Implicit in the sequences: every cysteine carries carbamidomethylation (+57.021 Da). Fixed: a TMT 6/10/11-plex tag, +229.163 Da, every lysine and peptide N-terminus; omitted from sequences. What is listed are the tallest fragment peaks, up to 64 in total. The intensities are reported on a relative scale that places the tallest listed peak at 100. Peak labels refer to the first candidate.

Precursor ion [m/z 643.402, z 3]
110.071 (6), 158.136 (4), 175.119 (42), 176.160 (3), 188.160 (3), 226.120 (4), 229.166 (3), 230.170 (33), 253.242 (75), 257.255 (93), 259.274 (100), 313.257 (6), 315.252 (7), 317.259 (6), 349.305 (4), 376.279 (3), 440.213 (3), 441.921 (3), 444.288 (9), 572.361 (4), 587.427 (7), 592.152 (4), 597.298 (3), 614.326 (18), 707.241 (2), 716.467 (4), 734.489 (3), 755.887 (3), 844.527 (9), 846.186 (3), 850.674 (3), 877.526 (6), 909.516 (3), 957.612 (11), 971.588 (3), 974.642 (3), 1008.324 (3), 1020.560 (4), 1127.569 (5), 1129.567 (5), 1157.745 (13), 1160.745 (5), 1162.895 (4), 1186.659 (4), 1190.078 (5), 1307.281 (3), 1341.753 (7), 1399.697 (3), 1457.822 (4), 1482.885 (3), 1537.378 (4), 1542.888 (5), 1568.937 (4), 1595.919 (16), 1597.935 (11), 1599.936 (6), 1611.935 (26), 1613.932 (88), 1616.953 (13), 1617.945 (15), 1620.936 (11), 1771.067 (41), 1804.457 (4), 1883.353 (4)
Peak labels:
175.119 y1+ +R
614.326 y5+
971.588 y6+ +K
587.427 b1+ +K
716.467 b2+ +E
844.527 b3+ +Q
957.612 b4+ +I
597.298 y5-NH3+
230.170 whole tag
Proposed peptides:
1. KEQIKPQVDR, 90%
Elemental formula: C77[13C]12H153N20[15N]3O23
Share of listed intensity explained: 16%
Backbone bonds with an ion: 6 of 9
Organism: Mytilus galloprovincialis

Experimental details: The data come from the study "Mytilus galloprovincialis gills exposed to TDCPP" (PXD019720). Biological source: Mytilus galloprovincialis. Conditions of this sample: run type: fraction series; material: gills; mixed conditions: control, solvent control (acetone) and TDCPP 10 µg/L at 7 and 28 days; extract: high pH reversed-phase peptide fraction; fraction: fraction 6. The protein sample was treated with trypsin for digestion. Recorded on LTQ Orbitrap Elite.